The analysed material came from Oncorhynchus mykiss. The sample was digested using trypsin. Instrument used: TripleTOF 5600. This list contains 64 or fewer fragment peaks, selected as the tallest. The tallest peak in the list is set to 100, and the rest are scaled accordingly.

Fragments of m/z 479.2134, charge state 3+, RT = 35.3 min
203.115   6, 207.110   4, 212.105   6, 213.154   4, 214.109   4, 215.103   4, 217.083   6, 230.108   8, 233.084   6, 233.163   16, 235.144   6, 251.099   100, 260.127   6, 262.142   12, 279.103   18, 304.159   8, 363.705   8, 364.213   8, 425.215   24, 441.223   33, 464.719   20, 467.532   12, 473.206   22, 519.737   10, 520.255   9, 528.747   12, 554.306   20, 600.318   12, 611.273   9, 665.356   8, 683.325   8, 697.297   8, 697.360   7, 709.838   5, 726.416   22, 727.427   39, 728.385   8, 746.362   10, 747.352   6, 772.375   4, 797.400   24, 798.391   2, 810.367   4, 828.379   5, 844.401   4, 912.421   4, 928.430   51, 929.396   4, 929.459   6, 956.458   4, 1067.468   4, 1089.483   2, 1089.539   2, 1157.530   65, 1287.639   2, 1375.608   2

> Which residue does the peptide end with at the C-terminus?
That is arginine (R).

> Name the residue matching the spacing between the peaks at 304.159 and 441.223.
The observed gap, 137.064, agrees with the residue mass of histidine (H), 137.059.

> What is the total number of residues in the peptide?
A total of 11 residues.

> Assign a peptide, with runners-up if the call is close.
DYTQMNELHER
Posterior probability: 99%

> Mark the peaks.
304.159  y2
441.223  y3
554.306  y4
797.400  y6
928.430  y7
464.719  y7++
528.747  y8++
1157.530  y9
279.103  b2
212.105  y3-H2O++
519.737  y8-H2O++
251.099  a2
473.206  precursor-H2O+++

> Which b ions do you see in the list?
b2.

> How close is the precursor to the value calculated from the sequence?
Calculation gives m/z 479.2139, hence an error of -1.0 ppm.